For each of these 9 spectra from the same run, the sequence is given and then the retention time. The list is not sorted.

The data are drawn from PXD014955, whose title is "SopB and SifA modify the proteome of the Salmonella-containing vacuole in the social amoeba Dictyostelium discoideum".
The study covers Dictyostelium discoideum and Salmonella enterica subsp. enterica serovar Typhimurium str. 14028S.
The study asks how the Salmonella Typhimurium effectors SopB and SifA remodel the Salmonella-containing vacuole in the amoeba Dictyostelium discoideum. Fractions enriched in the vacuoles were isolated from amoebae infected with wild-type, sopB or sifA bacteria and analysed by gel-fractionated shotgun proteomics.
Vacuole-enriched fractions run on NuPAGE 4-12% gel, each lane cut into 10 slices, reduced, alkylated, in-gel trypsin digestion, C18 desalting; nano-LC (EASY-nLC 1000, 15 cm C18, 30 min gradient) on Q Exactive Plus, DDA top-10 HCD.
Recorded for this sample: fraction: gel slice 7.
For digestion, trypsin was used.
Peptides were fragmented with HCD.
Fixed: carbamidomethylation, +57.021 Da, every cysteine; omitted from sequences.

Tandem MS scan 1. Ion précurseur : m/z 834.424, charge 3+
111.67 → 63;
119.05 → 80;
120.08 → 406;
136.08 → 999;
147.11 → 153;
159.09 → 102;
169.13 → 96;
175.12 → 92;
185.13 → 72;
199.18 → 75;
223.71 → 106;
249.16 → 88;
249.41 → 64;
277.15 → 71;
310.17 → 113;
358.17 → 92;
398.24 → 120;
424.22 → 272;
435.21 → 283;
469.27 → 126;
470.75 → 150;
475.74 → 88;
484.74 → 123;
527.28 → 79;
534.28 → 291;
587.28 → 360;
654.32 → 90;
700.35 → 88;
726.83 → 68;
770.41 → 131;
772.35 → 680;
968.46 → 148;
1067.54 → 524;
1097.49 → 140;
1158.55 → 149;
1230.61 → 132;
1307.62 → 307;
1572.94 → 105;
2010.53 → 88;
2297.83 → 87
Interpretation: SAIRDDNPVVYLESELLYNYK
Confidence: 99%
Peak annotations: 136.08 [immonium Y], 147.11 [y1], 185.13 [internal AI], 249.16 [internal YL-CO], 277.15 [internal YL], 310.17 [y2], 424.22 [y3], 435.21 [b8²⁺], 475.74 [b9-H2O²⁺], 484.74 [b9²⁺], 534.28 [b10²⁺], 587.28 [y4], 700.35 [y5], 772.35 [b7], 968.46 [b9], 1067.54 [b10], 1158.55 [y9], 1230.61 [b11]
Recorded at 23.1 min

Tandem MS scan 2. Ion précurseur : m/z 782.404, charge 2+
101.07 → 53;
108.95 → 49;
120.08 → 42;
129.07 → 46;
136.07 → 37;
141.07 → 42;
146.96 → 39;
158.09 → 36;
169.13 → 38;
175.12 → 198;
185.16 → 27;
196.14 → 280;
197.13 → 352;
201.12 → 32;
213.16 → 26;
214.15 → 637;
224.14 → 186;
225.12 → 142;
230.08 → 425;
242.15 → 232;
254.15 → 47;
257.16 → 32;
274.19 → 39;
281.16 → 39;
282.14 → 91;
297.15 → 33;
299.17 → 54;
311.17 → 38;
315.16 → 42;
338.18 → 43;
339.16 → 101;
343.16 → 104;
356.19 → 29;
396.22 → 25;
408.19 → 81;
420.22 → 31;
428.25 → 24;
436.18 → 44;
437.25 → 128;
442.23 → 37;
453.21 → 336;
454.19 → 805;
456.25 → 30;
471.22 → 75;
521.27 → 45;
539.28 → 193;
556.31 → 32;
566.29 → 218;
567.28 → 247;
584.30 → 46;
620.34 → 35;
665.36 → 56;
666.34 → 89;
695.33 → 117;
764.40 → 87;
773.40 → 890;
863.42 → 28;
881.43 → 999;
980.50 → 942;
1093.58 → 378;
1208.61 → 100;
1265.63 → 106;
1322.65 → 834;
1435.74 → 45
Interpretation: QLGGDIVVSEEYVR
Confidence: 99%
Peak annotations: 101.07 [a1], 136.07 [immonium Y], 158.09 [y1-NH3], 175.12 [y1], 185.16 [internal IV-CO], 213.16 [internal IV], 214.15 [a2], 224.14 [b2-H2O], 225.12 [b2-NH3], 230.08 [internal GGD], 242.15 [b2], 257.16 [y2-NH3], 274.19 [y2], 281.16 [b3-H2O], 282.14 [b3-NH3], 299.17 [b3], 338.18 [b4-H2O], 339.16 [b4-NH3], 343.16 [internal LGGD], 356.19 [b4], 420.22 [y3-NH3], 437.25 [y3], 453.21 [b5-H2O], 454.19 [b5-NH3], 471.22 [b5], 556.31 [a6], 566.29 [y4], 567.28 [b6-NH3], 584.30 [b6], 665.36 [b7-H2O], 666.34 [b7-NH3], 695.33 [y5], 773.40 [p-H2O²⁺], 863.42 [y7-H2O], 881.43 [y7], 980.50 [y8], 1093.58 [y9], 1208.61 [y10], 1265.63 [y11], 1322.65 [y12], 1435.74 [y13]
Recorded at 14.8 min

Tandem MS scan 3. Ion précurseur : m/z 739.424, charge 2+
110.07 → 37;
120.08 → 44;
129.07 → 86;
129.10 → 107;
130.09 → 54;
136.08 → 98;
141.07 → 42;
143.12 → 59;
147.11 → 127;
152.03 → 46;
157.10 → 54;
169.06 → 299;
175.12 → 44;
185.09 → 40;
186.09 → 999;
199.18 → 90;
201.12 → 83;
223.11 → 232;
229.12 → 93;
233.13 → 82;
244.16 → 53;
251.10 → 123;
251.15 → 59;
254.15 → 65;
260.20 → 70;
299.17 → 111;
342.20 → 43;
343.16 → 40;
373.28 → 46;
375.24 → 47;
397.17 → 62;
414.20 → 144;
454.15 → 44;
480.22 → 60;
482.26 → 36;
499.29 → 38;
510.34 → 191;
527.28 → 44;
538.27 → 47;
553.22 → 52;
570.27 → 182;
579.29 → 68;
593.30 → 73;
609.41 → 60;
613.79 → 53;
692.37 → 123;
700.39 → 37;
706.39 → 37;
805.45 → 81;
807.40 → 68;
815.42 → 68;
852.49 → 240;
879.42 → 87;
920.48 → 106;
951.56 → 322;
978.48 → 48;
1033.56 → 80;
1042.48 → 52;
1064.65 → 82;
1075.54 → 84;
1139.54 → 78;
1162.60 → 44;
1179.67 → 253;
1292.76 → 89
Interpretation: GQIDIVNEVHIIK
Confidence: 99%
Peak annotations: 110.07 [immonium H], 129.10 [y1-H2O], 130.09 [y1-NH3], 147.11 [y1], 169.06 [b2-NH3], 186.09 [b2], 201.12 [internal ID-CO], 229.12 [internal ID], 251.15 [internal HI], 260.20 [y2], 299.17 [b3], 342.20 [internal IDI], 343.16 [internal VNE], 373.28 [y3], 397.17 [b4-NH3], 414.20 [b4], 480.22 [internal NEVH], 499.29 [a5], 510.34 [y4], 527.28 [b5], 609.41 [y5], 852.49 [y7], 951.56 [y8], 1064.65 [y9], 1179.67 [y10], 1292.76 [y11]
Recorded at 14.8 min

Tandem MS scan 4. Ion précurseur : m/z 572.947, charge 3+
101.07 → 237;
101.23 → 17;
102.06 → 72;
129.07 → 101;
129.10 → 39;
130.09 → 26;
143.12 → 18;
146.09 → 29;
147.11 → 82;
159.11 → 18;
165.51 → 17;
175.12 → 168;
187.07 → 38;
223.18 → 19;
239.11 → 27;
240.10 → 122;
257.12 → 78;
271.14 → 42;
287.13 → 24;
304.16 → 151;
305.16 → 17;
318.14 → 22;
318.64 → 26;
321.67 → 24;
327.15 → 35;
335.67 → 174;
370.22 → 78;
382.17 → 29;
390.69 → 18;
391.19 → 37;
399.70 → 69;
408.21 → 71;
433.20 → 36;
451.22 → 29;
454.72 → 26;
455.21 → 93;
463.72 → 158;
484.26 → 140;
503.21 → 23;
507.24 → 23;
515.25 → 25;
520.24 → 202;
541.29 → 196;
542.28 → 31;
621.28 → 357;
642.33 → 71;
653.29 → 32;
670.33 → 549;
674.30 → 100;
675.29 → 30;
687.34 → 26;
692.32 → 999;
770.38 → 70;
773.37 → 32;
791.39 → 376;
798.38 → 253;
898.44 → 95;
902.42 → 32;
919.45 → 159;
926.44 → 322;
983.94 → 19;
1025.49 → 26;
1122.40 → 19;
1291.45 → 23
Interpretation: RVNNGEQQVATSEER
Confidence: 99%
Peak annotations: 101.07 [immonium Q], 102.06 [immonium E], 175.12 [y1], 187.07 [internal GE], 257.12 [internal QQ], 271.14 [b5²⁺], 287.13 [y2-NH3], 304.16 [y2], 327.15 [b6-NH3²⁺], 335.67 [b6²⁺], 370.22 [b3], 390.69 [b7-H2O²⁺], 391.19 [b7-NH3²⁺], 399.70 [b7²⁺], 433.20 [y3], 451.22 [y8-H2O²⁺], 454.72 [b8-H2O²⁺], 455.21 [b8-NH3²⁺], 463.72 [b8²⁺], 484.26 [b4], 503.21 [y4-NH3], 515.25 [y9-H2O²⁺], 520.24 [y4], 541.29 [b5], 621.28 [y5], 642.33 [a6], 653.29 [b6-NH3], 670.33 [b6], 674.30 [y12²⁺], 675.29 [y6-NH3], 692.32 [y6], 791.39 [y7], 798.38 [b7], 898.44 [a8], 902.42 [y8-NH3], 919.45 [y8], 926.44 [b8]
Recorded at 4.9 min

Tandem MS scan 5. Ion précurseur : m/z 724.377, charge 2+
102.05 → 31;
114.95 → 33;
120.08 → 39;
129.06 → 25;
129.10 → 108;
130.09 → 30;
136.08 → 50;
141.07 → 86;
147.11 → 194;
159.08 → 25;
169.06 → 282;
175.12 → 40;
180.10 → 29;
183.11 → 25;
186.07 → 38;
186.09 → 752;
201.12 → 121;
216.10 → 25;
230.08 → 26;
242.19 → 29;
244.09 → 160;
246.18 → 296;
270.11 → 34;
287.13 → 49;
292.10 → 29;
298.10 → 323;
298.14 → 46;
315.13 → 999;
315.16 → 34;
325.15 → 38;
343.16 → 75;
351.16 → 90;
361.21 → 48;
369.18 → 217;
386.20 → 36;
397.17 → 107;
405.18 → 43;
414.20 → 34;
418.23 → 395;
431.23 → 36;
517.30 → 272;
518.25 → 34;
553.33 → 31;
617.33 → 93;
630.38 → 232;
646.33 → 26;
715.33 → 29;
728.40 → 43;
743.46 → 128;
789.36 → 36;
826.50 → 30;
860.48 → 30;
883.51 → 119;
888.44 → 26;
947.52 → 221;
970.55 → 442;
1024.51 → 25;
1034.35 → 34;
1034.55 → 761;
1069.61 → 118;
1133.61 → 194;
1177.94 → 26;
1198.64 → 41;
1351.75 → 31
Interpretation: ANEVSGM(+15.99)ILVGDVK
Confidence: 99%
Peak annotations: 102.05 [immonium E], 129.10 [y1-H2O], 130.09 [y1-NH3], 147.11 [y1], 169.06 [b2-NH3], 186.09 [b2], 216.10 [internal NE-CO], 244.09 [internal NE], 246.18 [y2], 287.13 [a3], 292.10 [internal SGM(+15.99)], 298.10 [b3-NH3], 315.13 [b3], 325.15 [internal NEV-H2O], 343.16 [internal NEV], 361.21 [y3], 386.20 [a4], 397.17 [b4-NH3], 405.18 [internal SGM(+15.99)I], 414.20 [b4], 418.23 [y4], 431.23 [internal GM(+15.99)IL], 517.30 [y5], 630.38 [y6], 743.46 [y7], 826.50 [y8-CH4SO], 947.52 [y9], 970.55 [y10-CH4SO], 1034.55 [y10], 1133.61 [y11]
Recorded at 12.2 min

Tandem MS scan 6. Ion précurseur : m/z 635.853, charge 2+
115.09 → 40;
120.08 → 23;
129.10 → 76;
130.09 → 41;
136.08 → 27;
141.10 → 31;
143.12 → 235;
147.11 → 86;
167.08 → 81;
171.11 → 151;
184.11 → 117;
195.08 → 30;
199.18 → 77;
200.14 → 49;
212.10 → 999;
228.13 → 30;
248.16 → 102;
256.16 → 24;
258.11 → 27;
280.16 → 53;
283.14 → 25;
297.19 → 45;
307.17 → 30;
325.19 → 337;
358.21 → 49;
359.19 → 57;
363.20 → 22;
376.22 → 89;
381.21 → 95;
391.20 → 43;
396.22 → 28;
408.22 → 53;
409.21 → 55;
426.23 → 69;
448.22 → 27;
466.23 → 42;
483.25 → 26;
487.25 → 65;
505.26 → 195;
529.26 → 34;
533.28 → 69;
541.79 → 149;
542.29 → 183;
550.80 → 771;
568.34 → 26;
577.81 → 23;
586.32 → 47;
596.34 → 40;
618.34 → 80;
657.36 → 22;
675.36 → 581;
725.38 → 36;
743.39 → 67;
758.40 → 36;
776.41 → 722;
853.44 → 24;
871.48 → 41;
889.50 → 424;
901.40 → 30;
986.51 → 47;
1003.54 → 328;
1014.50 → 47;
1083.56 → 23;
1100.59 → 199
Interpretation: VAPNLTGIEQTK
Confidence: 99%
Peak annotations: 129.10 [y1-H2O], 130.09 [y1-NH3], 143.12 [a2], 147.11 [y1], 171.11 [b2], 184.11 [internal PN-CO], 200.14 [internal NL-CO], 212.10 [internal PN], 228.13 [internal NL], 248.16 [y2], 258.11 [internal EQ], 283.14 [internal APN], 325.19 [internal PNL], 358.21 [y3-H2O], 359.19 [y3-NH3], 376.22 [y3], 396.22 [internal APNL], 426.23 [internal PNLT], 483.25 [internal PNLTG], 487.25 [y4-H2O], 505.26 [y4], 541.79 [y10-H2O²⁺], 542.29 [y10-NH3²⁺], 550.80 [y10²⁺], 568.34 [a6], 577.81 [y11-NH3²⁺], 586.32 [y11²⁺], 596.34 [b6], 618.34 [y5], 657.36 [y6-H2O], 675.36 [y6], 758.40 [y7-H2O], 776.41 [y7], 871.48 [y8-H2O], 889.50 [y8], 986.51 [y9-NH3], 1003.54 [y9], 1083.56 [y10-NH3], 1100.59 [y10]
Recorded at 10.4 min

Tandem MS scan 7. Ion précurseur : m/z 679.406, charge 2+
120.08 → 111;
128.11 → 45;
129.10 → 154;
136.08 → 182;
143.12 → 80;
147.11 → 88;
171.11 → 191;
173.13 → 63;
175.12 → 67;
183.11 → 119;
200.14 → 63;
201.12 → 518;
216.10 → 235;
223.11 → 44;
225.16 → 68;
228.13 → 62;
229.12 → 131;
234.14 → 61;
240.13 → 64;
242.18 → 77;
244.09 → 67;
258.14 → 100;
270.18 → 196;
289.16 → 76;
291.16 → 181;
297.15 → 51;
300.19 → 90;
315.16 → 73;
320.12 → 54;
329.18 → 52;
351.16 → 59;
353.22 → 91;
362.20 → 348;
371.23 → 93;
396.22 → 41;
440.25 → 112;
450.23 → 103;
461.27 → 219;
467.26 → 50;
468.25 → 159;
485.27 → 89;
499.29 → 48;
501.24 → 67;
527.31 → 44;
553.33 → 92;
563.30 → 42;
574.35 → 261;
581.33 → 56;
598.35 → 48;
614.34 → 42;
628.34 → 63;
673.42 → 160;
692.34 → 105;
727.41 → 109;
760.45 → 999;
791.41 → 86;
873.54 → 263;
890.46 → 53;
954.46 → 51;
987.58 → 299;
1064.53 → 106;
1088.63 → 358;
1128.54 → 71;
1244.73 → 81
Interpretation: LGVTNISVLVAGSK
Confidence: 99%
Peak annotations: 129.10 [y1-H2O], 143.12 [a2], 147.11 [y1], 171.11 [b2], 173.13 [internal VT-CO], 183.11 [internal VT-H2O], 200.14 [internal NI-CO], 201.12 [internal VT], 216.10 [internal TN], 228.13 [internal NI], 234.14 [y2], 240.13 [internal GVT-H2O], 242.18 [a3], 258.14 [internal GVT], 270.18 [b3], 291.16 [y3], 297.15 [internal VTN-H2O], 300.19 [internal ISV], 315.16 [internal VTN], 329.18 [internal TNI], 353.22 [b4-H2O], 362.20 [y4], 371.23 [b4], 461.27 [y5], 467.26 [b5-H2O], 468.25 [b5-NH3], 485.27 [b5], 574.35 [y6], 581.33 [b6-NH3], 598.35 [b6], 673.42 [y7], 760.45 [y8], 873.54 [y9], 987.58 [y10], 1088.63 [y11], 1244.73 [y13]
Recorded at 16.1 min

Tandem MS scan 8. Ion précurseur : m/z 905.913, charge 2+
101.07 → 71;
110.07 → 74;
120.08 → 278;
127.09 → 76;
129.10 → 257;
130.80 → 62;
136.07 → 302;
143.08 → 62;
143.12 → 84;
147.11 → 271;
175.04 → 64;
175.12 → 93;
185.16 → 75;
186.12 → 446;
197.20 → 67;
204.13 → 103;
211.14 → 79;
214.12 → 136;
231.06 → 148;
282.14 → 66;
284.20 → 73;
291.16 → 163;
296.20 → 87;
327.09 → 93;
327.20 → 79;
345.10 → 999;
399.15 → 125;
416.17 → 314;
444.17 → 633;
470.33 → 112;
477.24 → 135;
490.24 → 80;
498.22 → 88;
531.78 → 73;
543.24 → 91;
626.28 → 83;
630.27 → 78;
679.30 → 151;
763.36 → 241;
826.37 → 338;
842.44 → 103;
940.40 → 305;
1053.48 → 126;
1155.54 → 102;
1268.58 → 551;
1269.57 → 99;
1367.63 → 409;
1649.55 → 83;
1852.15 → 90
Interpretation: DDNVVNTLNFSDWSGK
Confidence: 99%
Peak annotations: 120.08 [immonium F], 129.10 [y1-H2O], 147.11 [y1], 186.12 [y2-H2O], 204.13 [y2], 214.12 [internal NV], 231.06 [b2], 291.16 [y3], 327.09 [b3-H2O], 345.10 [b3], 416.17 [a4], 444.17 [b4], 477.24 [y4], 543.24 [b5], 626.28 [y11-NH3²⁺], 679.30 [y6], 826.37 [y7], 940.40 [y8], 1268.58 [y11]
Recorded at 19.4 min

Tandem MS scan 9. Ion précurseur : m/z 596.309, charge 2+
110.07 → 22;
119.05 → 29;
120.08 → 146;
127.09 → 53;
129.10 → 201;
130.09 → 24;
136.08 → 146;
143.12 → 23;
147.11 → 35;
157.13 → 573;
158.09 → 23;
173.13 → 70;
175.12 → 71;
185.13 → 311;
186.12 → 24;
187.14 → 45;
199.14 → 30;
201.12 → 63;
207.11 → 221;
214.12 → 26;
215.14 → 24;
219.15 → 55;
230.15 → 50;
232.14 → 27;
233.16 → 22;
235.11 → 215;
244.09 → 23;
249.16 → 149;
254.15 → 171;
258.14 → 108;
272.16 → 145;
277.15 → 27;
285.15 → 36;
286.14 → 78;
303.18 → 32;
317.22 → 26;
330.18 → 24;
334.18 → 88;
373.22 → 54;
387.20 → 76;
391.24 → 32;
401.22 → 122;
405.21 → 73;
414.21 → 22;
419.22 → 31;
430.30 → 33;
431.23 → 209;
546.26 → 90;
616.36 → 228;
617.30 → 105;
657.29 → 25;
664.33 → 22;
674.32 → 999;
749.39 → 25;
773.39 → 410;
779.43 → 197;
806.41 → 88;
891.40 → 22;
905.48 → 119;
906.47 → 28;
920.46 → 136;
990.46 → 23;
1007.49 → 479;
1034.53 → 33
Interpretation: AISFVGADQAGR
Confidence: 99%
Peak annotations: 120.08 [immonium F], 157.13 [a2], 158.09 [y1-NH3], 173.13 [internal IS-CO], 175.12 [y1], 185.13 [b2], 201.12 [internal IS], 207.11 [internal SF-CO], 232.14 [y2], 235.11 [internal SF], 244.09 [internal DQ], 254.15 [b3-H2O], 272.16 [b3], 303.18 [y3], 334.18 [internal SFV], 387.20 [y8²⁺], 401.22 [b4-H2O], 414.21 [y4-NH3], 419.22 [b4], 431.23 [y4], 546.26 [y5], 617.30 [y6], 657.29 [y7-NH3], 674.32 [y7], 773.39 [y8], 920.46 [y9], 990.46 [y10-NH3], 1007.49 [y10]
Recorded at 10.6 min